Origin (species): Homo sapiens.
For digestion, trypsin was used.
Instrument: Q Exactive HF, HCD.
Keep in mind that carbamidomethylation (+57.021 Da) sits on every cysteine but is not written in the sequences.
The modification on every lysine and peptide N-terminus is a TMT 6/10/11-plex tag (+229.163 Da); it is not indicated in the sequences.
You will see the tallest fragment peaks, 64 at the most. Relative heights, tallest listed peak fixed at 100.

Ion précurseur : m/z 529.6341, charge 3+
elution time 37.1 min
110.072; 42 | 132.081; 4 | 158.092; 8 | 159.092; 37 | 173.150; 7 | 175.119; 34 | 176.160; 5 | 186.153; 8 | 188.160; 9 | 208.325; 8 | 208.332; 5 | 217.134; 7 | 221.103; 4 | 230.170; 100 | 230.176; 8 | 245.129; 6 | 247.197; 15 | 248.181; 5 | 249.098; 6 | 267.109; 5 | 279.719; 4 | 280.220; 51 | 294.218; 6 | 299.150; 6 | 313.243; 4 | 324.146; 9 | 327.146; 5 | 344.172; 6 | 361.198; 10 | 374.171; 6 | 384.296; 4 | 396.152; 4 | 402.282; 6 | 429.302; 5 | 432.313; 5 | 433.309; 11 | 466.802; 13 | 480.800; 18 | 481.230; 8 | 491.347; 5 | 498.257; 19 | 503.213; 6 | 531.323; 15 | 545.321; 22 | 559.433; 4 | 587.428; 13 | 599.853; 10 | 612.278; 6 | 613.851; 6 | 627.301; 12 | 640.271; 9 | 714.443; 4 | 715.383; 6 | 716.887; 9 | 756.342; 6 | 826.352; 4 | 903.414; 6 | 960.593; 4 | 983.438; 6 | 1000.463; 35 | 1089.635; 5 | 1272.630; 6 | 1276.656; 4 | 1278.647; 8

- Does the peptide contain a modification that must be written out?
  The answer is no.

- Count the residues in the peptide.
  8 residues.

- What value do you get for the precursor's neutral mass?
  The calculation (m/z − 1.00728) × 3 returns 1585.880 Da.

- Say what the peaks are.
  230.17 whole tag | 110.07 imm H | 159.09 imm W | 1000.46 y7 | 175.12 y1 | 545.32 b5^2 | 498.26 y3 | 480.80 b4^2 | 587.43 b1 | 627.30 y4 | 361.20 y2 | 640.27 internal PFEEH | 324.15 internal HW | 158.09 y1-17 | 481.23 y3-17 | 217.13 internal PF-28 | 344.17 y2-17 | 613.85 b6^2 | 294.22 b1^2 | 374.17 internal PFE | 503.21 internal PFEE | 983.44 y7-17 | 249.10 internal EH-18 | 903.41 y6 | 756.34 y5 | 245.13 internal PF | 267.11 internal EH | 1089.64 b5 | 826.35 internal PFEEHW | 559.43 a1 | 960.59 b4 | 396.15 internal EEH

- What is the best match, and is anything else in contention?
  KPFEEHWR
Chance of being right: 99%

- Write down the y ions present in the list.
  y1, y2, y3, y4, y5, y6 and y7.